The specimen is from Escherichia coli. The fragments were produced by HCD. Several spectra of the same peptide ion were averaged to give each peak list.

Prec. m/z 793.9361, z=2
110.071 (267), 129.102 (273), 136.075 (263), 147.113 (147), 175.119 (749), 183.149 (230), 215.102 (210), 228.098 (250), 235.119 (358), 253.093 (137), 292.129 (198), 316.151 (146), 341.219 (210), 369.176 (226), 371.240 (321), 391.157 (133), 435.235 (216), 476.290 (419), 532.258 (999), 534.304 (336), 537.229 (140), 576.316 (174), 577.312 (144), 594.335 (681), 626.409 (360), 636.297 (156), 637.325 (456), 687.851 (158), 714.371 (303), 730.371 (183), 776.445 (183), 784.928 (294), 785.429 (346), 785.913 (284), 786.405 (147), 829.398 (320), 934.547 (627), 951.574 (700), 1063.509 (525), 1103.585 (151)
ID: GSTYQVPVEVRPVR - probable, 90%
Elemental formula: C70H115N21O21; Monoisotopic mass: 1585.8576 Da; Intensity explained: 38%; Cleavages seen: 5 of 13; Protein match: Small ribosomal subunit protein uS7 (rpsG, P02359); Protein positions: 82-95; Order not fixed by the main ion series: G1-Q5, P7-E9, V10-R11, P12-V13
Matched peaks: y1 (175.119), y8 (951.574), y8-NH3 (934.547), y8²⁺ (476.290), y5 (626.409), prec-NH3²⁺ (785.429), y3 (371.240), prec-H2O²⁺ (784.928), Imm-Y (136.075), b3-H2O (228.098), b6 (636.297), b5 (537.229), b4-H2O (391.157)